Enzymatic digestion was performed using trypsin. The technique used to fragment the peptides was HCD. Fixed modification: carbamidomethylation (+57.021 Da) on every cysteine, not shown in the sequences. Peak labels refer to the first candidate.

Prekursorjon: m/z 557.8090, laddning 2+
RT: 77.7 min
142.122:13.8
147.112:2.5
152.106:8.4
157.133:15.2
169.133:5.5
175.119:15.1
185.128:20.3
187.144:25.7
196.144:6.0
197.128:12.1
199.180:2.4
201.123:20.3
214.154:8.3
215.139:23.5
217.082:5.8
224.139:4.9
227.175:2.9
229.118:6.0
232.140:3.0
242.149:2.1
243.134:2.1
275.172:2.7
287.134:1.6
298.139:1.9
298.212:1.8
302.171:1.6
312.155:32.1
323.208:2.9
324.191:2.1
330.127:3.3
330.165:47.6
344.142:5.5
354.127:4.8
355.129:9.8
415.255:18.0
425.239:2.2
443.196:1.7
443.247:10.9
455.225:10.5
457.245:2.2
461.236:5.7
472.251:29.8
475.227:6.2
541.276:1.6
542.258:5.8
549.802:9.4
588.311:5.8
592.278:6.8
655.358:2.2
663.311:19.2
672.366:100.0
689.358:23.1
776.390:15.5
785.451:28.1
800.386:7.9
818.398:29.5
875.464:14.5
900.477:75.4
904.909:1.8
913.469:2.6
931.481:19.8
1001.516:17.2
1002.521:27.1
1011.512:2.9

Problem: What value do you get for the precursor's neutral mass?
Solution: In daltons, 1113.603, from (m/z − 1.00728) × 2.

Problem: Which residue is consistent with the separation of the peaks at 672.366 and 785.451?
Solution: The gap is 113.085, which matches leucine or isoleucine (L/I), residue mass 113.084.

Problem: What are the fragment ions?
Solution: 175.119: y1 +R; 472.251: y4 +PAE; 672.366: y6 +IS; 785.451: y7 +I; 900.477: y8 +D; 1001.516: y9 +T; 215.139: b2 +LT; 330.165: b3 +D; 443.247: b4 +I; 287.134: y2-NH3; 455.225: y4-NH3; 541.276: y5-H2O; 542.258: y5-NH3; 197.128: b2-H2O; 312.155: b3-H2O; 425.239: b4-H2O; 187.144: a2; 302.171: a3; 415.255: a4; 199.180: int(II-CO); 201.123: int(IS); 217.082: int(TD); 227.175: int(II); 229.118: int(DI); 298.139: int(PAE)

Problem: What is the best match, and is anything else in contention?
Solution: LTDIISPAER
Match confidence: 99%

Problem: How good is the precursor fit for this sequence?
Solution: Calc. m/z 557.8088, error +0.4 ppm.

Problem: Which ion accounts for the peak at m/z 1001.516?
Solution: m/z 1001.516, ion y9, the last 9 residues (TDIISPAER), charge 1+.

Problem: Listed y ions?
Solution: y1, y4, y6, y7, y8 and y9.